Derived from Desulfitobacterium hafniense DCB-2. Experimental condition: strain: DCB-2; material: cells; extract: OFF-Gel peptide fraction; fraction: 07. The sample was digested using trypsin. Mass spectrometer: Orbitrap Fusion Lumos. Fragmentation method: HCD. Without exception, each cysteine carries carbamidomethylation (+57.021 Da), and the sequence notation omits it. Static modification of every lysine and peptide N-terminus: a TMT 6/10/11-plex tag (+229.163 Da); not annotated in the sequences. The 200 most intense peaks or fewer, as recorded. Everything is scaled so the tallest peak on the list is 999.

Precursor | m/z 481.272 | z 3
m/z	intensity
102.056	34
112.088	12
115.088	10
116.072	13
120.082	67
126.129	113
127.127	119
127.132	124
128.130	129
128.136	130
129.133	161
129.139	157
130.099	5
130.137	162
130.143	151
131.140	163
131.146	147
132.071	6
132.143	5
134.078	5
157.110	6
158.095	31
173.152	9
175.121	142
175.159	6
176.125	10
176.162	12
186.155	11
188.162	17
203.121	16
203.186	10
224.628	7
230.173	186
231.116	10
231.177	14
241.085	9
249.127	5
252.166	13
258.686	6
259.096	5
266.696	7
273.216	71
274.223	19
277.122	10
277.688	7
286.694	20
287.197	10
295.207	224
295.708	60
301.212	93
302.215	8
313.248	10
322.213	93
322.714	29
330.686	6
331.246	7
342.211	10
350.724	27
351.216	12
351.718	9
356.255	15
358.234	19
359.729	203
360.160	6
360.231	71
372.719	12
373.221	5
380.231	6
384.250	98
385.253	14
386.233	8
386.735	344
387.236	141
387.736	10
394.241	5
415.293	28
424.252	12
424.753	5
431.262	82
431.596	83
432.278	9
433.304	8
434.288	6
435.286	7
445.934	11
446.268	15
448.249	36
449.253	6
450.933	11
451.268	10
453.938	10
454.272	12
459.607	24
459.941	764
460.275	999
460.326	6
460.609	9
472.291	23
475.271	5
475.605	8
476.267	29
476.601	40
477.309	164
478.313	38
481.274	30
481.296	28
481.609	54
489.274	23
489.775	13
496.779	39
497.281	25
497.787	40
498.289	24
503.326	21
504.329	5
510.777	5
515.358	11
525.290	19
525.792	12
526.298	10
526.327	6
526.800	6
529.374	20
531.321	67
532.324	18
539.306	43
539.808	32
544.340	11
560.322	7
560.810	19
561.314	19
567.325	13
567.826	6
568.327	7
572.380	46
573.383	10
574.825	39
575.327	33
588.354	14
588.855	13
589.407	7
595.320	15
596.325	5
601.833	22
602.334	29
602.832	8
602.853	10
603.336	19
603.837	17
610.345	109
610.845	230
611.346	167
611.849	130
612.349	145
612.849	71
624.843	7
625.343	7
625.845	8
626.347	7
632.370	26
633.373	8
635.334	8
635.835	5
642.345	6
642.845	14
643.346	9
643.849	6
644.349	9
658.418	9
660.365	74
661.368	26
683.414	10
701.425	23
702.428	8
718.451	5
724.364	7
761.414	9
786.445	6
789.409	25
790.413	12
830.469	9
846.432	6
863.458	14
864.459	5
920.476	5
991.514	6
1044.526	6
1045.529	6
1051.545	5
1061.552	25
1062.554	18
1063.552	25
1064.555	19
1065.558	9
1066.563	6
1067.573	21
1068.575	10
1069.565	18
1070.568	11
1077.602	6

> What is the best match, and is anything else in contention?
AM(+15.99)FEEGKR (0.99)

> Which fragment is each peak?
175.121: y1 | 266.696: y2^2+ | 589.407: y3 | 295.207: y3^2+ | 718.451: y4 | 359.729: y4^2+ | 424.252: y5^2+ | 497.787: y6^2+ | 301.212: b1 | 448.249: b2 | 595.320: b3 | 724.364: b4 | 157.110: y1-H2O | 158.095: y1-NH3 | 515.358: y2-NH3 | 572.380: y3-NH3 | 286.694: y3-NH3^2+ | 701.425: y4-NH3 | 350.724: y4-H2O^2+ | 351.216: y4-NH3^2+ | 830.469: y5-NH3 | 489.274: y6-NH3^2+ | 1077.602: y7-CH4SO | 384.250: b2-CH4SO | 531.321: b3-CH4SO | 660.365: b4-CH4SO | 789.409: b5-CH4SO | 846.432: b6-CH4SO | 625.343: b7-H2O^2+ | 273.216: a1 | 567.325: a3 | 459.941: prec-CH4SO^3+ | 475.271: prec-H2O^3+ | 481.274: prec^3+ | 526.327: internal EGK-H2O | 544.340: internal EGK | 102.056: imm. E | 112.088: imm. R-NH3 | 120.082: imm. F | 230.173: tag ion | 126.129: reporter ion | 127.127: reporter ion | 127.132: reporter ion | 128.130: reporter ion | 128.136: reporter ion | 129.133: reporter ion | 129.139: reporter ion | 130.137: reporter ion | 130.143: reporter ion | 131.140: reporter ion | 131.146: reporter ion | 132.143: reporter ion 13C | 176.125: y1 13C | 231.177: tag ion 13C | 287.197: y3-NH3^2+ 13C | 295.708: y3^2+ 13C | 302.215: b1 13C | 351.718: y4-NH3^2+ 13C | 360.231: y4^2+ 13C | 385.253: b2-CH4SO 13C | 424.753: y5^2+ 13C | 449.253: b2 13C | 460.275: prec-CH4SO^3+ 13C | 460.609: prec-CH4SO^3+ 13C2 | 475.605: prec-H2O^3+ 13C | 489.775: y6-NH3^2+ 13C | 498.289: y6^2+ 13C | 532.324: b3-CH4SO 13C | 568.327: a3 13C | 573.383: y3-NH3 13C | 596.325: b3 13C | 625.845: b7-H2O^2+ 13C | 626.347: b7-H2O^2+ 13C2 | 661.368: b4-CH4SO 13C | 702.428: y4-NH3 13C | 790.413: b5-CH4SO 13C

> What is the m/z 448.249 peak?
For m/z 448.249, the assignment is b2: the first 2 residues (AM), charge 1+.

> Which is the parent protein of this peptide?
Aminotransferase (Dhaf_2311, B8FTA8), residues 18 to 25.